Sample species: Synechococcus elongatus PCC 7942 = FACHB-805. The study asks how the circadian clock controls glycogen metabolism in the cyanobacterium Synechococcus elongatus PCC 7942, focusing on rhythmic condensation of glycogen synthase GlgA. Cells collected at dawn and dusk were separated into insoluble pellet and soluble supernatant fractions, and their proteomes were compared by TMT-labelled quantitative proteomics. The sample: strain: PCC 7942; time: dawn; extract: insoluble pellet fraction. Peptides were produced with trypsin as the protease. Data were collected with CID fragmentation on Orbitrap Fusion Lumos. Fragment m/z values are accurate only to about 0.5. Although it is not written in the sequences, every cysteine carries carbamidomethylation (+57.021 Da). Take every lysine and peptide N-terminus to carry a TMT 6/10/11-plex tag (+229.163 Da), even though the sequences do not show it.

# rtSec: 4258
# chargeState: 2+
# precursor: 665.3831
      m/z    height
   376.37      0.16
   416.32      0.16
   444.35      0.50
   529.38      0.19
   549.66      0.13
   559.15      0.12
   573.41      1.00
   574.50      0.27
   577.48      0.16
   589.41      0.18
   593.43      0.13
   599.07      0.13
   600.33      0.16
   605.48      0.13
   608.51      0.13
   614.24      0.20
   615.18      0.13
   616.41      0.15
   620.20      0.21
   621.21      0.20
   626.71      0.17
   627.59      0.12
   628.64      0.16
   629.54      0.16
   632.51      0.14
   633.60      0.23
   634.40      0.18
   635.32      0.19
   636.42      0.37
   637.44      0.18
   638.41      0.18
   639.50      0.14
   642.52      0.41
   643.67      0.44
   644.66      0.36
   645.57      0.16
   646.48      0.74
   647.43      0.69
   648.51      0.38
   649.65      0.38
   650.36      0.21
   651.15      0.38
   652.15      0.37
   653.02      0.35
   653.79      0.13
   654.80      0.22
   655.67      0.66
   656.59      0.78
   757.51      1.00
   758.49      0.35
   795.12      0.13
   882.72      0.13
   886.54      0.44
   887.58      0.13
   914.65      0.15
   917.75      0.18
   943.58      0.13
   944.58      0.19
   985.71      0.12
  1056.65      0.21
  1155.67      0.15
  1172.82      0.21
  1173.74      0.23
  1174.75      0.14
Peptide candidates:
  GELIDQ[Deamidated]VAVR (confidence 99%)
Modifications: deamidation on Q6; Molecular formula: C55[13C]4H101N14[15N]O19; Precursor neutral mass: 1328.752 Da; Order taken from the database: G1-E2
Matched peaks: 416.32 b(2), 444.35 y(4), 529.38 b(3), 573.41 y(5), 574.50 y(5) 13C, 642.52 b(4), 656.59 prec-H2O²⁺, 757.51 b(5), 758.49 b(5) 13C, 886.54 b(6), 887.58 b(6) 13C, 914.65 y(8), 985.71 b(7), 1056.65 b(8), 1155.67 b(9)